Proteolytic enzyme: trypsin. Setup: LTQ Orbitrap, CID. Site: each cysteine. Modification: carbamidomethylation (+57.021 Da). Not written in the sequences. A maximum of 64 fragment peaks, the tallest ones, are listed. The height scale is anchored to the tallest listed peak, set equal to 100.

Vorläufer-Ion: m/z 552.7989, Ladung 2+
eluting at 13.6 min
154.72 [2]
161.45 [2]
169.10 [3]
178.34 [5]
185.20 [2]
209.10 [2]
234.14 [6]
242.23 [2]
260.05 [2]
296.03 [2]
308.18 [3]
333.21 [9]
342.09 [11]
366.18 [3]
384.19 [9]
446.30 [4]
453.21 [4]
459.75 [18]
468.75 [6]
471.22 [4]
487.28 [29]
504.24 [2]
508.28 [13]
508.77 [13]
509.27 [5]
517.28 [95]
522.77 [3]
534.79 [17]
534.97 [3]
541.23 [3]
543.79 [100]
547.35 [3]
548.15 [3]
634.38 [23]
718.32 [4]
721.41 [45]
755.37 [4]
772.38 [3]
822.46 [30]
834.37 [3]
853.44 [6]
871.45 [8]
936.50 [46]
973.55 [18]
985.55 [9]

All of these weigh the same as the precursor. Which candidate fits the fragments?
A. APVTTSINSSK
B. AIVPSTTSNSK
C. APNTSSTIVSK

Answer: C
Tally of matched b and y ions: 6 for A, 3 for B and 15 for C.

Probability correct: 99%
Explained peaks: 543.79 is p-H2O++, 517.28 is y10++, 936.50 is y9, 721.41 is y7, 822.46 is y8, 634.38 is y6, 459.75 is y9-H2O++, 508.77 is y10-H2O++ 13C, 508.28 is y10-H2O++, 384.19 is b4, 333.21 is y3, 871.45 is b9, 234.14 is y2, 853.44 is b9-H2O, 468.75 is y9++, 453.21 is b5-H2O, 446.30 is y4, 471.22 is b5, 366.18 is b4-H2O, 547.35 is y5, 772.38 is b8, 169.10 is b2, 541.23 is b6-NH3